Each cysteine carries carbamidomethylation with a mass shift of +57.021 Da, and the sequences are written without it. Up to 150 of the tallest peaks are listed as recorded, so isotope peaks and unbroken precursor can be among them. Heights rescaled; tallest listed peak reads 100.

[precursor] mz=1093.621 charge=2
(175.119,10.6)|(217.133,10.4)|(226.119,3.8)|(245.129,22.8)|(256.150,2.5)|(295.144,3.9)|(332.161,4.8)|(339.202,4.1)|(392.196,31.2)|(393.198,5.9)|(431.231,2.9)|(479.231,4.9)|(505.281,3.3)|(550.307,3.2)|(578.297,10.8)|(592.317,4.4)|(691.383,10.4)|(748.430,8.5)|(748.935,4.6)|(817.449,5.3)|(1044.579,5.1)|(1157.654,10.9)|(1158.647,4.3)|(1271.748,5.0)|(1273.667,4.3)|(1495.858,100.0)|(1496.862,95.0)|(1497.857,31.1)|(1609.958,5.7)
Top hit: VSPFFIPGALINLASGQVSIR
Conf.: 0.90
Mods: none | Molecular formula: C102H164N26O27 | Theoretical neutral mass: 2185.2259 Da | Explained intensity: 94% | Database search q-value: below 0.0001 | Protein match: 3-oxoacyl-[acyl-carrier-protein] synthase 2 (fabF, Q5LR60) | Location: 138-158 | Neutral mass: 2185.227 Da | Residues whose order the peaks leave open: V1-F4, P7-L10, N12-L13, A14-I20
Peak labels: y1 175.119; y8 817.449; y10 1044.579; y11 1157.654; y15 1495.858; y15++ 748.430; b4 431.231; b5 578.297; b6 691.383; int PF-CO 217.133; int PGA 226.119; int PF 245.129; int FF 295.144; int SPF 332.161; int IPGA 339.202; int PFF 392.196; int SPFF 479.231; int PFFI 505.281; int PFF isotope 393.198; y15++ isotope 748.935; y11 isotope 1158.647; y15 isotope 1496.862; y15 2nd isotope 1497.857

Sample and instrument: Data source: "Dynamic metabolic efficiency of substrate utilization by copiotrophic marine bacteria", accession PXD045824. The study covers Alteromonas macleodii and Ruegeria pomeroyi DSS-3. Proteolysis: trypsin. Instrument used: Orbitrap Fusion.